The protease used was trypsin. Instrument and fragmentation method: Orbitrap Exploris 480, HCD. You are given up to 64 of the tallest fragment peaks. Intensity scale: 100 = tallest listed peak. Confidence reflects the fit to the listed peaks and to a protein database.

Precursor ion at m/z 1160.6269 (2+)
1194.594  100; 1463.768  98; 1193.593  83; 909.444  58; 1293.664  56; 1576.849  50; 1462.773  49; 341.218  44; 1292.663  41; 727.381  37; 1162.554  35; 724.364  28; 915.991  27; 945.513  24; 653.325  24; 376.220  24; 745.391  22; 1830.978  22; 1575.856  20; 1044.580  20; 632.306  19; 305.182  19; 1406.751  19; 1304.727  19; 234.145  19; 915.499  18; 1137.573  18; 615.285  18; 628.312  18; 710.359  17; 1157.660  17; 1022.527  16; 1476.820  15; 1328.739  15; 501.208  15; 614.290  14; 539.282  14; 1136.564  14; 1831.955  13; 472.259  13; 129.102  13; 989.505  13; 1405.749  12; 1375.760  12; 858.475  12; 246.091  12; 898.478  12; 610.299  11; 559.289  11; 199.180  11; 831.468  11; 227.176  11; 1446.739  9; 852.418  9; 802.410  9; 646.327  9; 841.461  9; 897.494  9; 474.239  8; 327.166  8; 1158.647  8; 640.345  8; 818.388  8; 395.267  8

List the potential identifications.
IINMSSVIGLVGNIGQANYAASK - 99%

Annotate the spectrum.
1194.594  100 y12 isotope; 1463.768  98 unknown; 1193.593  83 y12; 909.444  58 y9; 1293.664  56 y13 isotope; 1576.849  50 unknown; 1462.773  49 y15; 341.218  44 b3; 1292.663  41 y13; 727.381  37 b7-H2O; 1162.554  35 unknown; 724.364  28 y7; 915.991  27 y19-H2O²⁺; 945.513  24 unknown; 653.325  24 y6; 376.220  24 y4; 745.391  22 b7; 1830.978  22 y19-H2O; 1575.856  20 y16; 1044.580  20 unknown; 632.306  19 unknown; 305.182  19 y3; 1406.751  19 y14 isotope; 1304.727  19 unknown; 234.145  19 y2; 915.499  18 b9; 1137.573  18 y11 isotope; 615.285  18 unknown; 628.312  18 b6-H2O; 710.359  17 unknown; 1157.660  17 unknown; 1022.527  16 y10; 1476.820  15 unknown; 1328.739  15 unknown; 501.208  15 unknown; 614.290  14 unknown; 539.282  14 y5; 1136.564  14 y11; 1831.955  13 y19-NH3; 472.259  13 b4; 129.102  13 y1-H2O; 989.505  13 unknown; 1405.749  12 y14; 1375.760  12 unknown; 858.475  12 b8; 246.091  12 int NM; 898.478  12 b9-NH3; 610.299  11 unknown; 559.289  11 b5; 199.180  11 a2; 831.468  11 unknown; 227.176  11 b2; 1446.739  9 unknown; 852.418  9 y8; 802.410  9 unknown; 646.327  9 b6; 841.461  9 unknown; 897.494  9 b9-H2O; 474.239  8 unknown; 327.166  8 unknown; 1158.647  8 unknown; 640.345  8 unknown; 818.388  8 unknown; 395.267  8 unknown
Further peaks fit a co-eluting peptide: SGISFPEGATAFLVNGNSSLVVR [z=2] - y8 831.468, y9 945.513, y10 1044.580, y11 1157.660, y12 1304.727, y14 1476.820